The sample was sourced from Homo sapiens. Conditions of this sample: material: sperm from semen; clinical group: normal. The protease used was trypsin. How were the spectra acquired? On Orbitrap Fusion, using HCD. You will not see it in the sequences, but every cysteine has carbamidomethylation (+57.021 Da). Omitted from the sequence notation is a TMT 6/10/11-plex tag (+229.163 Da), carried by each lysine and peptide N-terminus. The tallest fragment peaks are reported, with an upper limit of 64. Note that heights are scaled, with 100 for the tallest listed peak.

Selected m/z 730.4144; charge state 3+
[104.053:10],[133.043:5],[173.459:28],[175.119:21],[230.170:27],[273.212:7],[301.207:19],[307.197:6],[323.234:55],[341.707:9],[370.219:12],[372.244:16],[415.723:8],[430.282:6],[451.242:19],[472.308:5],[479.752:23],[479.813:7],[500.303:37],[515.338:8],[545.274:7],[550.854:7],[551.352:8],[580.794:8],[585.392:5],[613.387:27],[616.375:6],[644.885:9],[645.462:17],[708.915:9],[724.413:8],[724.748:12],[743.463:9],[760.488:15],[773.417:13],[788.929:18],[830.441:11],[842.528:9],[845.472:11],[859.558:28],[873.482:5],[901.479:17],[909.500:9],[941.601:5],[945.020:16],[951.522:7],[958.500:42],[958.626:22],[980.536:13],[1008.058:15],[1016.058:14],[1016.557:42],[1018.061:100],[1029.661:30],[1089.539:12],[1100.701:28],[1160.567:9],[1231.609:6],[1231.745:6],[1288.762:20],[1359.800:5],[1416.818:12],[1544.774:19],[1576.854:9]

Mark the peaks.
y1	175.119
y3	645.462
y3 2+	323.234
y4	760.488
y5	859.558
y5 2+	430.282
y6	958.626
y6 2+	479.813
y7	1029.661
y7 2+	515.338
y8	1100.701
y8 2+	550.854
y9	1231.745
y9 2+	616.375
y10	1288.762
y10 2+	644.885
y11	1359.800
y12	1416.818
y12 2+	708.915
y13	1576.854
y13 2+	788.929
y14 2+	845.472
y15 2+	909.500
y16 2+	945.020
b1	301.207
b2	372.244
b3	500.303
b4	613.387
b5	773.417
b6	830.441
b7	901.479
b8	958.500
b9	1089.539
b10	1160.567
b11	1231.609
b14	1544.774
b15 2+	951.522
b16 2+	1008.058
y4-NH3	743.463
y5-NH3	842.528
y6-NH3	941.601
a1	273.212
a3	472.308
a4	585.392
a7	873.482
precursor-H2O 3+	724.413
imm. M	104.053
imm. C(cam)	133.043
tag ion	230.170
y8 2+ 13C	551.352
precursor-H2O 3+ 13C	724.748

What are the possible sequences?
1) AAQLCGAGMAAVVDKIR (confident)

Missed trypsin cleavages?
1, namely after K15.

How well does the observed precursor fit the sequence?
Since the calculated m/z is 730.4148, the error works out to -0.6 ppm.

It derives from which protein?
Hexokinase-1 (HK1, P19367), residues 830 to 846.

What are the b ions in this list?
b1, b2, b3, b4, b5, b6, b7, b8, b9, b10, b11, b14, b15 and b16.